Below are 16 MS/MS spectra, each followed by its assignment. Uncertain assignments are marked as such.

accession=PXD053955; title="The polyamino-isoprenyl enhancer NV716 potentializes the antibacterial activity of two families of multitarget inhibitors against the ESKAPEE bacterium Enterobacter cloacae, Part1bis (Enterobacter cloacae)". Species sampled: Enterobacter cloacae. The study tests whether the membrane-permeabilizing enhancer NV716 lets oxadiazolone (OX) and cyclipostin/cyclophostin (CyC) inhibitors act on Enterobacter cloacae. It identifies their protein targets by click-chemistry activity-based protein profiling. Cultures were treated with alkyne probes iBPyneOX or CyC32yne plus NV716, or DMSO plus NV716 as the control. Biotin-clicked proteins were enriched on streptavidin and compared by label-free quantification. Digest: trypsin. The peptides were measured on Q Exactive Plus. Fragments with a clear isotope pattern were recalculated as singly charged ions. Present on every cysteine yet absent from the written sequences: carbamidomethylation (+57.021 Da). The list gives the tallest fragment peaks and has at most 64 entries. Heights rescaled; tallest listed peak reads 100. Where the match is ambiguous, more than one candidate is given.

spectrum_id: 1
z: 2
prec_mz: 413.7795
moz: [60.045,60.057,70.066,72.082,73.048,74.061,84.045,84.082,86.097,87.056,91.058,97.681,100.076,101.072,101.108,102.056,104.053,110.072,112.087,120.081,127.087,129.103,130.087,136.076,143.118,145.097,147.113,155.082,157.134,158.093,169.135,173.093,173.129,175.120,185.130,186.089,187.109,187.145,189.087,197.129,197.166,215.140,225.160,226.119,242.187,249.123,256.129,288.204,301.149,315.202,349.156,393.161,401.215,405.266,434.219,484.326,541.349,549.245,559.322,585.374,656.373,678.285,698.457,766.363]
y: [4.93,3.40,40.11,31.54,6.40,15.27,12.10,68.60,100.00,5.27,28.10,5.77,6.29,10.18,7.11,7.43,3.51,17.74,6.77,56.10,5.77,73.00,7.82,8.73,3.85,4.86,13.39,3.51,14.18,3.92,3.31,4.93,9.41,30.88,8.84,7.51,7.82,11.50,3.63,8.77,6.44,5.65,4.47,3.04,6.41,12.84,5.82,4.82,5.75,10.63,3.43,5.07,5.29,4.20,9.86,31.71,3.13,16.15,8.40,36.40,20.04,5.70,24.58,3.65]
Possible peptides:
- KLTPVLR, probability 0.85
Mods: none | Chemical formula: C38H71N11O9 | Bonds covered: 5 of 6 | Observed mass: 825.544 Da
Identified fragments:
- 86.097: imm. L/I
- 84.082: imm. K-NH3
- 70.066: imm. P
- 585.374: y_5+
- 484.326: y_4+
- 72.082: imm. V
- 175.120: y_1+
- 698.457: y_6+
- 74.061: imm. T
- 101.108: a_1+
- 112.087: imm. R-NH3
- 242.187: b_2+
- 288.204: y_2+
- 225.160: b_2-NH3+
- 405.266: p-NH3++
- 158.093: y_1-NH3+

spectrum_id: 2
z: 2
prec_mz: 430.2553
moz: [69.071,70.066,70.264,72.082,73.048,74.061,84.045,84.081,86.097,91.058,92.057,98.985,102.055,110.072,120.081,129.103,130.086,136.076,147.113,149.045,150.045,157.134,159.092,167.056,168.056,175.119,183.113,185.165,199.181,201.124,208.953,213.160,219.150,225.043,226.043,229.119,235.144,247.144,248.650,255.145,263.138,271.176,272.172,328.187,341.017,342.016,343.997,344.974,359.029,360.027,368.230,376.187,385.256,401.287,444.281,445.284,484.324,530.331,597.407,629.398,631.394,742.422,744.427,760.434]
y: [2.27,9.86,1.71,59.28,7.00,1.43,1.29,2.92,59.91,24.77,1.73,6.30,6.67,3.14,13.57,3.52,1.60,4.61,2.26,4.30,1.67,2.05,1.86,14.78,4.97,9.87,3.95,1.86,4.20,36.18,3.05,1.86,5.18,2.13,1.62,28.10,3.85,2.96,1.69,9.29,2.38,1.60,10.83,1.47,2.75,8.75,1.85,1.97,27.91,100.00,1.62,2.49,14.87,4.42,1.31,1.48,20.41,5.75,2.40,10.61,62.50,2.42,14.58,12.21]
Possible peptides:
- VEFVLPR, probability 0.95
Mods: none | Chemical formula: C41H66N10O10 | Bonds covered: 6 of 6 | Observed mass: 858.496 Da
Identified fragments:
- 631.394: y_5+
- 86.097: imm. L/I
- 72.082: imm. V
- 201.124: a_2+
- 229.119: b_2+
- 484.324: y_4+
- 385.256: y_3+
- 120.081: imm. F
- 760.434: y_6+
- 272.172: y_2+
- 175.119: y_1+
- 70.066: imm. P
- 255.145: y_2-NH3+
- 102.055: imm. E
- 219.150: internal FV-CO
- 247.144: internal FV
- 376.187: b_3+
- 742.422: y_6-H2O+
- 185.165: internal VL-CO
- 213.160: internal VL
- 368.230: y_3-NH3+
- 84.045: imm. E-H2O

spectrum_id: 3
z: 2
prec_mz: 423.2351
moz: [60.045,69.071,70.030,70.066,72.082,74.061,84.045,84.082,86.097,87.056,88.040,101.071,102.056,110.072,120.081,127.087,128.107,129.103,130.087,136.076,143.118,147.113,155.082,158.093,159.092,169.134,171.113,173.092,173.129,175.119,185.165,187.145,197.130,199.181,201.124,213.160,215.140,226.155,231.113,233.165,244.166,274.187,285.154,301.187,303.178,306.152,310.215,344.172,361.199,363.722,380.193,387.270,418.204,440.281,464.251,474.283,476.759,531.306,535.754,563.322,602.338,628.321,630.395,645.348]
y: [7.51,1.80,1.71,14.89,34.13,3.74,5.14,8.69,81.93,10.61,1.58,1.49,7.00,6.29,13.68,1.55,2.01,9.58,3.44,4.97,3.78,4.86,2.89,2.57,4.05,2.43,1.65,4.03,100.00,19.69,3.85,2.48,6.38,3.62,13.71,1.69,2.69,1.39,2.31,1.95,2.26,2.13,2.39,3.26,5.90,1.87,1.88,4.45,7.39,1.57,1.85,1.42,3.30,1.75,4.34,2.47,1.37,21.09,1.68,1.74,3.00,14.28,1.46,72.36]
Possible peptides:
- SLNGLWR, probability 0.85
Mods: none | Chemical formula: C38H60N12O10 | Bonds covered: 5 of 6 | Species: Enterobacter cloacae | Observed mass: 844.456 Da
Identified fragments:
- 173.129: a_2+
- 86.097: imm. L/I
- 645.348: y_5+
- 531.306: y_4+
- 175.119: y_1+
- 628.321: y_5-NH3+
- 201.124: b_2+
- 87.056: imm. N
- 60.045: a_1+
- 361.199: y_2+
- 344.172: y_2-NH3+
- 159.092: imm. W
- 143.118: internal GL-CO
- 158.093: y_1-NH3+
- 474.283: y_3+
- 285.154: internal LNG
- 171.113: internal GL

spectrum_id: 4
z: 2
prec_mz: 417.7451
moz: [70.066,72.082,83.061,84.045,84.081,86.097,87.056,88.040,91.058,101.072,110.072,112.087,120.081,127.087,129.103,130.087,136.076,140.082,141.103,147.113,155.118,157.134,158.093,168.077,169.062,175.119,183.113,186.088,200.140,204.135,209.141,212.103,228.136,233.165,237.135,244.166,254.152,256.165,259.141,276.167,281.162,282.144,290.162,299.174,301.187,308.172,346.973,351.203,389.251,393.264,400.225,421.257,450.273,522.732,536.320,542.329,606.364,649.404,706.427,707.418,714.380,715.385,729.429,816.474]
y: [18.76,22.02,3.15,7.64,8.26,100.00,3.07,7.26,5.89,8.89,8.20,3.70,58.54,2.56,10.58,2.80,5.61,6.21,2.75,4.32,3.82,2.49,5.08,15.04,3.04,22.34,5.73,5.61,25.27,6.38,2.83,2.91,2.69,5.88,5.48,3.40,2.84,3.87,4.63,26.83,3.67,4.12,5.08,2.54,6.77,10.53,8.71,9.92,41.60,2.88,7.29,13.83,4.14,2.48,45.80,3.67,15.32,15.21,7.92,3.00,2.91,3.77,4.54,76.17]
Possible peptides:
- QGLFLTR, probability 0.95
Mods: none | Chemical formula: C38H63N11O10 | Bonds covered: 6 of 6 | Species: Enterobacter cloacae | Observed mass: 833.476 Da
Identified fragments:
- 86.097: imm. L/I
- 120.081: imm. F
- 536.320: y_4+
- 389.251: y_3+
- 276.167: y_2+
- 175.119: y_1+
- 649.404: y_5+
- 168.077: b_2-H2O+
- 101.072: a_1+
- 706.427: y_6+
- 84.045: imm. Q-NH3
- 186.088: b_2+
- 158.093: a_2+
- 259.141: y_2-NH3+
- 282.144: b_3-NH3+
- 112.087: imm. R-NH3
- 281.162: b_3-H2O+
- 169.062: b_2-NH3+
- 299.174: b_3+

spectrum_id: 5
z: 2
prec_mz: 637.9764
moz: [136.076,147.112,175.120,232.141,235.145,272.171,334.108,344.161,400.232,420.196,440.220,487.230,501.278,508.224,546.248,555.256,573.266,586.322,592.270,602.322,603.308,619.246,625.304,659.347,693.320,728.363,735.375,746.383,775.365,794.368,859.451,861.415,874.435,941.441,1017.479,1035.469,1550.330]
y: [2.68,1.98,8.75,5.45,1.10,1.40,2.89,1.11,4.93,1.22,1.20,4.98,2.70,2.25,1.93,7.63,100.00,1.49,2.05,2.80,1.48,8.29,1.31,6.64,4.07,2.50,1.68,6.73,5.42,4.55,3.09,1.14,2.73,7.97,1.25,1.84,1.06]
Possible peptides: no reliable match
Observed mass: 1273.938 Da

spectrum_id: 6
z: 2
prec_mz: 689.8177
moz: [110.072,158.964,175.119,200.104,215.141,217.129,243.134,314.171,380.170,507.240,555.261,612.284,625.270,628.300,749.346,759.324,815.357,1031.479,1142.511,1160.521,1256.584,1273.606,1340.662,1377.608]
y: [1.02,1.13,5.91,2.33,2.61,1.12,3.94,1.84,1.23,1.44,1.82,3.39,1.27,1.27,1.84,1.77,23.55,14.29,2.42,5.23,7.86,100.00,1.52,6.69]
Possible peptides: unassigned
Observed mass: 1377.621 Da

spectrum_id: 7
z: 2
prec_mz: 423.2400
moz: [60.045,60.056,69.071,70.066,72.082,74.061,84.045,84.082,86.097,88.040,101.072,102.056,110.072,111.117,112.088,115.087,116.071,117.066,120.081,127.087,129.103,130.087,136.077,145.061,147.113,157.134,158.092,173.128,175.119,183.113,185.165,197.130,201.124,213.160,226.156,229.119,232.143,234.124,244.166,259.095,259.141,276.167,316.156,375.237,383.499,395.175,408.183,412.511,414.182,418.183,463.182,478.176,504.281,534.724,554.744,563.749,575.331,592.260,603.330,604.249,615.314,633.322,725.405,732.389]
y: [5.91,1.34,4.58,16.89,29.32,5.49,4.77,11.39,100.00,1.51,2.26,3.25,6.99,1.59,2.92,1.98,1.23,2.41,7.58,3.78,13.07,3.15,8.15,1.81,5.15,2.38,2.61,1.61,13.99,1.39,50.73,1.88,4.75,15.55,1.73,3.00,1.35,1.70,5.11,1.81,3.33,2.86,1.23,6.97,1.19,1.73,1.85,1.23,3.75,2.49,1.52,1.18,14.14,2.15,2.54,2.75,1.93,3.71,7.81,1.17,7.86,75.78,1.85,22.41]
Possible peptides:
- IVEEVTR, probability 0.95
Mods: none | Chemical formula: C36H64N10O13 | Bonds covered: 6 of 6 | Observed mass: 844.465 Da
Identified fragments:
- 86.097: imm. L/I
- 633.322: y_5+
- 185.165: a_2+
- 72.082: imm. V
- 732.389: y_6+
- 213.160: b_2+
- 504.281: y_4+
- 175.119: y_1+
- 615.314: y_5-H2O+
- 375.237: y_3+
- 74.061: imm. T
- 84.045: imm. E-H2O
- 201.124: internal VT
- 259.141: y_2-NH3+
- 102.056: imm. E
- 229.119: internal VE
- 112.088: imm. R-NH3
- 276.167: y_2+
- 158.092: y_1-NH3+
- 259.095: internal EE
- 173.128: internal VT-CO
- 183.113: internal VT-H2O

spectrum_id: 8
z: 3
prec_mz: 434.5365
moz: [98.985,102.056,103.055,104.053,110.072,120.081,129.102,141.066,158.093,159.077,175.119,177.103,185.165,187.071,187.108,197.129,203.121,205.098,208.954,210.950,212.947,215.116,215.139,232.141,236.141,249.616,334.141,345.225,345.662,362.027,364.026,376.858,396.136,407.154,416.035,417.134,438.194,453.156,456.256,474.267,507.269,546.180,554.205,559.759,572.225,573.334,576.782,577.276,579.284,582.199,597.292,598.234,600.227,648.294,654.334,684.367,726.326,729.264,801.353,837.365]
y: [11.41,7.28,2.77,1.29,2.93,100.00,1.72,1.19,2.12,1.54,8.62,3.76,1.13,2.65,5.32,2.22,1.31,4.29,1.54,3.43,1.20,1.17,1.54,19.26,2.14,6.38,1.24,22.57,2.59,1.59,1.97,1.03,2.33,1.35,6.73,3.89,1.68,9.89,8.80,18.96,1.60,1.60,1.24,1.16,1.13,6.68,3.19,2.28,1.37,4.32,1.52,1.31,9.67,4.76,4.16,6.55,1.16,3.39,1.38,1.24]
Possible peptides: unassigned
Observed mass: 1300.588 Da

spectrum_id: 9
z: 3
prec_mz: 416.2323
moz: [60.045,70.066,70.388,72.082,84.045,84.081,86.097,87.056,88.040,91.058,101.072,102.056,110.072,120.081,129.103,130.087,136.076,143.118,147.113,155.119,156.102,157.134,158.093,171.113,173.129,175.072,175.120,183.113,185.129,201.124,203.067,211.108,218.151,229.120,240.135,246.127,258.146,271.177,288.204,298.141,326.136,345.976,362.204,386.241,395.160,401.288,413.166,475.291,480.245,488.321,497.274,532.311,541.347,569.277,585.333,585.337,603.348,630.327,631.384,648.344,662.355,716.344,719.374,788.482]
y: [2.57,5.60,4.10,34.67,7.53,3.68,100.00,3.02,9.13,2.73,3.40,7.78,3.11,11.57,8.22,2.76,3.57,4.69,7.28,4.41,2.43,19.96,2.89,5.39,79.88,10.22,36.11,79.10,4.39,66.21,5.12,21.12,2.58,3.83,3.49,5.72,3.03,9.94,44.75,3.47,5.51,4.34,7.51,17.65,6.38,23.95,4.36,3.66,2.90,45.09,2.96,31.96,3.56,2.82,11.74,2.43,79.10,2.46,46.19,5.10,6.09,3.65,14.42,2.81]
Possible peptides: not identified
Observed mass: 1245.675 Da

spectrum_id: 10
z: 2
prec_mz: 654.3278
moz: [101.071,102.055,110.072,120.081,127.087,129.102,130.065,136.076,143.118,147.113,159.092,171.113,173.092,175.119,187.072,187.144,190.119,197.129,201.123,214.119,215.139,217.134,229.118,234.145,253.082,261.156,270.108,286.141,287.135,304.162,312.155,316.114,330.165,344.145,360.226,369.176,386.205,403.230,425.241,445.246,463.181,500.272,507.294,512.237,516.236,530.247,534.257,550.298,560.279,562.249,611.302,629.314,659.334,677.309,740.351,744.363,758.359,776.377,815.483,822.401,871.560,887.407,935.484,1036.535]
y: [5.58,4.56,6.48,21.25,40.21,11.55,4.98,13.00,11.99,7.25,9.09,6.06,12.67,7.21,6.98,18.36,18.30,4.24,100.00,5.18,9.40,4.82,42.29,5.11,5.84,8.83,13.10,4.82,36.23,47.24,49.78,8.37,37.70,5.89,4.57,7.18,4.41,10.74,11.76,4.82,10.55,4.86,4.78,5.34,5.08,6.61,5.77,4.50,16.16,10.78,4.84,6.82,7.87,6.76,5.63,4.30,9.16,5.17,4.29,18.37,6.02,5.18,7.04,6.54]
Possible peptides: unknown
Observed mass: 1306.641 Da

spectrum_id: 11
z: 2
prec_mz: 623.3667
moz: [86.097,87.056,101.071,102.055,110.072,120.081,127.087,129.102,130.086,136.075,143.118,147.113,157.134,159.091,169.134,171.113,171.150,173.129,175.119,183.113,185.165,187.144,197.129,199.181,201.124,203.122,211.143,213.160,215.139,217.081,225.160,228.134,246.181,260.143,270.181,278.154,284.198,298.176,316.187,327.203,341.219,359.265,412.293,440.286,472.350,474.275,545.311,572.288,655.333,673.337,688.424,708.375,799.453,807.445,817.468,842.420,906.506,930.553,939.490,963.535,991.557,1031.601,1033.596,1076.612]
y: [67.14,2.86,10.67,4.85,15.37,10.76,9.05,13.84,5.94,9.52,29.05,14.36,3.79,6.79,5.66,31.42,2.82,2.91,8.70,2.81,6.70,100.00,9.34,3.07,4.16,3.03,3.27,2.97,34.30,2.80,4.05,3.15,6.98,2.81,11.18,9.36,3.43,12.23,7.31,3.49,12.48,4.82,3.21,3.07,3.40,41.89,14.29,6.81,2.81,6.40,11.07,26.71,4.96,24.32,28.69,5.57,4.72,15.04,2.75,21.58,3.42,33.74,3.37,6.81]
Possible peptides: not identified
Observed mass: 1244.719 Da

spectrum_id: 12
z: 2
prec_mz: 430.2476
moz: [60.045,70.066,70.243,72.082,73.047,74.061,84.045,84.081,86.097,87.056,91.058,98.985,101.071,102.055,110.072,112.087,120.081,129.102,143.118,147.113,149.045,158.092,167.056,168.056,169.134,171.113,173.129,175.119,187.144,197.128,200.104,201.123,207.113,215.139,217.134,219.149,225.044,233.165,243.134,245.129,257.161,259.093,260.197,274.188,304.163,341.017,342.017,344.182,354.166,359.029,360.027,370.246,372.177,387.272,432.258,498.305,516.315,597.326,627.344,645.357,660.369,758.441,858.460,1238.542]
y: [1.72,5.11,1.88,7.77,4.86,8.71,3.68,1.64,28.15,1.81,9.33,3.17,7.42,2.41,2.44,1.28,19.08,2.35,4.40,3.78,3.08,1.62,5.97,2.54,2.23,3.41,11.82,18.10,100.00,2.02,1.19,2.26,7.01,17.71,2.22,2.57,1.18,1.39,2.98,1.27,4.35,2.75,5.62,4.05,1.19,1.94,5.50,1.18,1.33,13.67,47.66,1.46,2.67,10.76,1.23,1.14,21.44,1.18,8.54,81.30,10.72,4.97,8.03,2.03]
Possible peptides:
- TLEEIVR, probability 0.75
- TIEELVR, probability 0.10
- TLEELVR, probability 0.10
The sequence fits with Ile and with Leu.
Observed mass: 858.481 Da
Identified fragments under the best match:
- 187.144: a_2+
- 645.357: y_5+
- 86.097: imm. L/I
- 516.315: y_4+
- 175.119: y_1+
- 215.139: b_2+
- 387.272: y_3+
- 74.061: a_1+
- 627.344: y_5-H2O+
- 72.082: imm. V
- 758.441: y_6+
- 257.161: y_2-NH3+
- 274.188: y_2+
- 84.045: imm. E-H2O
- 243.134: internal LE
- 259.093: internal EE
- 372.177: internal LEE
- 102.055: imm. E
- 197.128: b_2-H2O+
- 158.092: y_1-NH3+
- 370.246: y_3-NH3+
- 354.166: internal LEE-H2O
- 112.087: imm. R-NH3
- 344.182: b_3+
- 498.305: y_4-H2O+

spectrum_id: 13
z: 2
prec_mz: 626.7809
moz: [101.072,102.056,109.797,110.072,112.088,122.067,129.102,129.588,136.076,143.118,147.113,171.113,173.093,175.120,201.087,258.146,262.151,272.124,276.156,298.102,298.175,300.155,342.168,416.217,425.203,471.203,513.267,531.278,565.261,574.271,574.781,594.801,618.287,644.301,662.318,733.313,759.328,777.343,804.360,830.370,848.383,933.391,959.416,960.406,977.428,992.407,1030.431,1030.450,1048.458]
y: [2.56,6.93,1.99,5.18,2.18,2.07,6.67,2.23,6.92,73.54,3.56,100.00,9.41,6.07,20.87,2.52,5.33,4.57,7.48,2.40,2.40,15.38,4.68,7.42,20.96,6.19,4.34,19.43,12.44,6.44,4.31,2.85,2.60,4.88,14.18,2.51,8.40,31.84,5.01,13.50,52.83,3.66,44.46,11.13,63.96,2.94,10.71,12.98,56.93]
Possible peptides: unknown
Observed mass: 1251.547 Da

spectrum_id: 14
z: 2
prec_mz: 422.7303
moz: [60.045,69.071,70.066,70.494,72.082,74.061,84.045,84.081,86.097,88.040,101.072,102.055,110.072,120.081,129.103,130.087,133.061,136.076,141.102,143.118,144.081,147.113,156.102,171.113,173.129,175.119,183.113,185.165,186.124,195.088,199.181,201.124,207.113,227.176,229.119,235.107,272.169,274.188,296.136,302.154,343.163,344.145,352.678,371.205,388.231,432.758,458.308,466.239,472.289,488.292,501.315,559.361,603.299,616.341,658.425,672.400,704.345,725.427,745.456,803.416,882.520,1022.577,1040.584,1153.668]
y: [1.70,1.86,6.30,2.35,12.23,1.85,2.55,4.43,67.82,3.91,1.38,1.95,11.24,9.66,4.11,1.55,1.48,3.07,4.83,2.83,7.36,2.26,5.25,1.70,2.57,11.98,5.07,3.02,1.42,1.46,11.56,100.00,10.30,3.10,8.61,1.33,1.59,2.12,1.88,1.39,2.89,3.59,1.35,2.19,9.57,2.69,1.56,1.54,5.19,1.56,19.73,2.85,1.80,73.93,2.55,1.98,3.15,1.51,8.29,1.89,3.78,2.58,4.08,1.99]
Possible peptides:
- DIDINVR, probability 0.80
Observed mass: 843.446 Da
Identified fragments:
- 201.124: a_2+
- 616.341: y_5+
- 86.097: imm. L/I
- 501.315: y_4+
- 72.082: imm. V
- 175.119: y_1+
- 388.231: y_3+
- 229.119: b_2+
- 88.040: a_1+
- 344.145: b_3+
- 343.163: internal DIN
- 371.205: y_3-NH3+
- 274.188: y_2+

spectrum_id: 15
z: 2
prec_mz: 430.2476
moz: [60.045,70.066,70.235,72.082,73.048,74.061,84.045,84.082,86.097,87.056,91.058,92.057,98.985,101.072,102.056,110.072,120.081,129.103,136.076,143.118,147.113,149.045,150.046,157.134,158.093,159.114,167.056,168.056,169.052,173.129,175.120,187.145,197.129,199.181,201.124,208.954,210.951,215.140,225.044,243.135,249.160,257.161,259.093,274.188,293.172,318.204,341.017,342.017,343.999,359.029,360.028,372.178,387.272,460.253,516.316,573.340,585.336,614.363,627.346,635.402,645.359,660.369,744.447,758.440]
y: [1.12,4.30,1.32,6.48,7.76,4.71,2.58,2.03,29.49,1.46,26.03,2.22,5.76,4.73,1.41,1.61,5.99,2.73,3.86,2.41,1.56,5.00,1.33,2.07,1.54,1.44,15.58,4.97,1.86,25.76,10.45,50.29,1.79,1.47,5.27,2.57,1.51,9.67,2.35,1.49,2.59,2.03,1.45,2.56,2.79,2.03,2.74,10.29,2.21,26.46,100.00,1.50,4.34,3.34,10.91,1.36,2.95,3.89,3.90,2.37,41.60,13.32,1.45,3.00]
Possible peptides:
- TLEEIVR, probability 0.75
- TIEELVR, probability 0.10
- TLEELVR, probability 0.10
The sequence fits with Ile and with Leu.
Observed mass: 858.481 Da
Identified fragments under the best match:
- 187.145: a_2+
- 645.359: y_5+
- 86.097: imm. L/I
- 516.316: y_4+
- 175.120: y_1+
- 215.140: b_2+
- 72.082: imm. V
- 74.061: a_1+
- 387.272: y_3+
- 627.346: y_5-H2O+
- 758.440: y_6+
- 84.045: imm. E-H2O
- 274.188: y_2+
- 257.161: y_2-NH3+
- 197.129: b_2-H2O+
- 158.093: y_1-NH3+
- 372.178: internal LEE
- 102.056: imm. E

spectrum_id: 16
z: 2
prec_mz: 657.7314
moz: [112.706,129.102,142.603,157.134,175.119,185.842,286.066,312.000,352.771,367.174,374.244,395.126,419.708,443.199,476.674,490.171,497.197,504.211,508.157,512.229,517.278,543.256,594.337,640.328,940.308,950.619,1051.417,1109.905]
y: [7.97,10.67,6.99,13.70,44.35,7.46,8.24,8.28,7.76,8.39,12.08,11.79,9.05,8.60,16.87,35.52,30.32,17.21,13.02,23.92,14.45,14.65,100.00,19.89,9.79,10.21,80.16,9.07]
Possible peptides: no confident match
Observed mass: 1313.448 Da